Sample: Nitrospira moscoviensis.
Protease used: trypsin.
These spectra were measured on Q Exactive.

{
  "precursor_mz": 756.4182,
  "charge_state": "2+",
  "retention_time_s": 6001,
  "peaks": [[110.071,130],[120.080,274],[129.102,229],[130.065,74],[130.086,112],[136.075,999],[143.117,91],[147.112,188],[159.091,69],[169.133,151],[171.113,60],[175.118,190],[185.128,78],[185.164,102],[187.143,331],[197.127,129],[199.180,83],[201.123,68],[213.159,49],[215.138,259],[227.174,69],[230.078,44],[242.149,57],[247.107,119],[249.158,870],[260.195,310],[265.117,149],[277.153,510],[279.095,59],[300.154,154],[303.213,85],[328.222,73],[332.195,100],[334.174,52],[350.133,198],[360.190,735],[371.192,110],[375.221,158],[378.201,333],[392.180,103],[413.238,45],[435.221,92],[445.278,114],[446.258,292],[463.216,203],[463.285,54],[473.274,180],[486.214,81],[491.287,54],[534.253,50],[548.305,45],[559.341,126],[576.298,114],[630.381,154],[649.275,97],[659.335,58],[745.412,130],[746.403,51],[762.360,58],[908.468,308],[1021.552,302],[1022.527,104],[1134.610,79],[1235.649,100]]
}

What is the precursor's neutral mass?
It is 1510.822 Da, since (m/z − 1.00728) × 2 gives that value.

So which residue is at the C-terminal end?
It is lysine (K).

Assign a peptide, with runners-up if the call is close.
LYTIIYDAIADIK
Match probability: 99%

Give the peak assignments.
136.075: imm. Y; 249.158: a2; 360.190: b3-H2O; 277.153: b2; 378.201: b3; 187.143: internal TI-CO; 260.195: y2; 908.468: y8; 1021.552: y9; 446.258: y4; 215.138: internal TI; 129.102: y1-H2O; 463.216: internal IYDA; 350.133: internal YDA; 147.112: y1; 473.274: b4-H2O; 375.221: y3; 630.381: y6; 300.154: internal DAI; 265.117: internal YT; 745.412: y7; 197.127: internal TI-H2O; 559.341: y5; 247.107: internal YT-H2O; 130.086: y1-NH3; 371.192: internal DAIA; 392.180: internal IYD; 199.180: internal II-CO; 185.128: internal AI; 328.222: internal TII; 227.174: internal II; 279.095: internal YD; 491.287: b4; 463.285: a4; 413.238: internal IADI

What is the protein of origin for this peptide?
Translation initiation factor IF-2 (infB, A0A0K2GJQ7), residues 715 to 727.

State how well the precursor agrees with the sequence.
The m/z calculates to 756.4214, so the error is -4.3 ppm.